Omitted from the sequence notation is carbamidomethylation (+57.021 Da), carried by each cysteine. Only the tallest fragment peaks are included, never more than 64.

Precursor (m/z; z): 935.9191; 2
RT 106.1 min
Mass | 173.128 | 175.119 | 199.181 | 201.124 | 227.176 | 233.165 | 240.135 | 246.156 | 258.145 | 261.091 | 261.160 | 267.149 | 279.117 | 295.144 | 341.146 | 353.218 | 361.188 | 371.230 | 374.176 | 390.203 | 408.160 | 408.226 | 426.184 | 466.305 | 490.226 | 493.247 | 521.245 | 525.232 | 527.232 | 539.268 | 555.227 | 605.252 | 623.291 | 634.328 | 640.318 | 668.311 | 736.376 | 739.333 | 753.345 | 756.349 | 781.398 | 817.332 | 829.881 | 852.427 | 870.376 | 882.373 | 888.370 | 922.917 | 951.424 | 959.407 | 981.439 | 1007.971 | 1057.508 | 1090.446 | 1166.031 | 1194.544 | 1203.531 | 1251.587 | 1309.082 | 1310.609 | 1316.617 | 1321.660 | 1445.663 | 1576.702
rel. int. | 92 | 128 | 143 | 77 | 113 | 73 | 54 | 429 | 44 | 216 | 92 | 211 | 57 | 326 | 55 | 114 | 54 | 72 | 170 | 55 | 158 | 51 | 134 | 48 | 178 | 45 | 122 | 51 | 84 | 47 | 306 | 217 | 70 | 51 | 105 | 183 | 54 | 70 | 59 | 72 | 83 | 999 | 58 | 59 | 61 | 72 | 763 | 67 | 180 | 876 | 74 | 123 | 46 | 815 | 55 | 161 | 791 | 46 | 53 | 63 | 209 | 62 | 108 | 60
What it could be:
#1 FFMEILMAAPDN[Deamidated]EDAR, confident, 99%
Theoretical neutral mass: 1869.8277 Da
Precursor mass error: -2.2 ppm
Cleavages seen: 12 of 15
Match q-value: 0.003
From protein: MoxR family ATPase (F7D13_08095, A0ABX6EGT6)
Precursor neutral mass: 1869.824 Da
Ions assigned: 817.332 (y7), 959.407 (y9), 1090.446 (y10), 1203.531 (y11), 888.370 (y8), 246.156 (y2), 295.144 (b2), 555.227 (b4), 605.252 (y5), 261.091 (internal ME), 267.149 (a2), 1316.617 (y12), 668.311 (b5), 490.226 (y4), 374.176 (internal MEI), 408.160 (internal FME), 199.181 (internal IL-CO), 426.184 (b3), 175.119 (y1), 521.245 (internal FMEI), 227.176 (internal IL), 1445.663 (y13), 640.318 (a5), 527.232 (a4), 781.398 (b6), 1576.702 (y14), 279.117 (internal FM), 240.135 (internal AAP)

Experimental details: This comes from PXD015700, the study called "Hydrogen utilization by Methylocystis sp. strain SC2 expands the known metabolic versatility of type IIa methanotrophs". Sample: Methylocystis hydrogenophila. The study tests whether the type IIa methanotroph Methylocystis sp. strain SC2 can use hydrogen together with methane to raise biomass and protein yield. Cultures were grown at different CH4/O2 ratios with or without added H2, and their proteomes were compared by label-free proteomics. Sample details: strain: SC2; material: cells. The digesting enzyme was trypsin. Instrument | Q Exactive.